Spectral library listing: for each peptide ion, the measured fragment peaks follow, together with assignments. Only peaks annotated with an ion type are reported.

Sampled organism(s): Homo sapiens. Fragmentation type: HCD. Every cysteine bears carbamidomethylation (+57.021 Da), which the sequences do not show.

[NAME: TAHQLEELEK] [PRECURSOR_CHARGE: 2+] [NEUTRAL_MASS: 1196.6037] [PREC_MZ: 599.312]
mass/charge|intensity|ion
110.0721|56|immonium H
129.1030|26|y1-H2O
130.0871|17|y1-NH3
145.0978|10|a2
147.1134|29|y1
209.1055|3|int. AH
215.1391|3|int. LE-CO
242.1508|3|int. QL
243.1342|10|int. LE
258.1463|19|y2-H2O
266.1255|15|int. HQ
276.1572|12|y2
292.1410|13|b3-H2O
310.1514|25|b3
372.1768|5|int. LEE
389.2433|15|y3
438.2110|17|b4
513.2695|100|y8 2+
518.2847|6|y4
548.7894|4|y9 2+
551.2955|13|b5
590.3120|3|precursor-H2O 2+
590.8007|5|precursor-NH3 2+
647.3307|9|y5
680.3358|5|b6
760.4118|28|y6
809.3843|19|b7
870.4579|5|y7-H2O
871.4462|18|y7-NH3
888.4702|28|y7
922.4690|6|b8
1025.5247|11|y8
Posterior probability: 99%